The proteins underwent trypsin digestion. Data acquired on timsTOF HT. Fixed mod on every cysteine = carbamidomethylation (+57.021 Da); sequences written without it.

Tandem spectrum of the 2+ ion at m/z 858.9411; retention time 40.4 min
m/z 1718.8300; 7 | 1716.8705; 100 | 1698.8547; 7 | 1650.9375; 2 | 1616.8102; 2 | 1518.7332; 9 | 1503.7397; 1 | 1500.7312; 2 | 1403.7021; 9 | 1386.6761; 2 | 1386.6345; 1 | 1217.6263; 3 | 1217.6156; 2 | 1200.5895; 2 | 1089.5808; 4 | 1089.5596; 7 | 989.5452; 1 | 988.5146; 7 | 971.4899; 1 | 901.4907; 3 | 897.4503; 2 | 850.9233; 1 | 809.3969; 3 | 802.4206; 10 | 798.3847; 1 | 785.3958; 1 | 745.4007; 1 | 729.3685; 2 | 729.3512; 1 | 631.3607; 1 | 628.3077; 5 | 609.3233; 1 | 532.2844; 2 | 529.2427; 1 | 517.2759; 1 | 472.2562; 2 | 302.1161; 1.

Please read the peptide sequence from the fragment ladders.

Precursor record: m/z 858.9411 | charge 2+ | neutral mass 1715.868 Da.

y ions, from the C-terminus, starting at water plus a proton (19.018):
y? 532.2844: +513.2666 = a gap, left open
y? 631.3607: +99.0763 = V
y? 745.4007: +114.0400 = N
y? 802.4206: +57.0199 = G
y? 901.4907: +99.0701 = V
y? 988.5146: +87.0239 = S
y? 1089.5596: +101.0450 = T
y? 1217.6263: +128.0667 = Q
y? 1403.7021: +186.0758 = W
y? 1518.7332: +115.0311 = D
Delta mass, final y ion to intact peptide (MH+): 198.14 = a mass that would fit V + V

b series, read from the N-terminus, beginning at a proton (1.007):
b? 628.3077: +627.3004 = a gap, left open
b? 729.3512: +101.0435 = T

Putting the steps together: <198.14>DWQTSVGNV<513.2666>. This is not a full sequence.

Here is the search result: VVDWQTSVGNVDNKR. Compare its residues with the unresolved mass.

VV weighs 198.137, for the gap of 198.14.
DNKR weighs 513.266, for the gap of 513.2666.
Total: 1715.859 Da calculated, 1715.868 Da from the precursor.

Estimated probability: 99%
Assigned peaks: precursor = 1716.87, y7 = 802.42, y12 = 1403.70, y13 = 1518.73, y10 = 1089.56, y9 = 988.51, b5 = 628.31, y11 = 1217.63, y8 = 901.49, y14²⁺ = 809.40, b8-H2O = 897.45, y4 = 532.28, y13-H2O = 1500.73, y12-NH3 = 1386.68, y11-NH3 = 1200.59, b6 = 729.35, VDWQ internal = 529.24, y11²⁺ = 609.32, y9-NH3 = 971.49, y5 = 631.36, y7-NH3 = 785.40, y6 = 745.40, b7-H2O = 798.38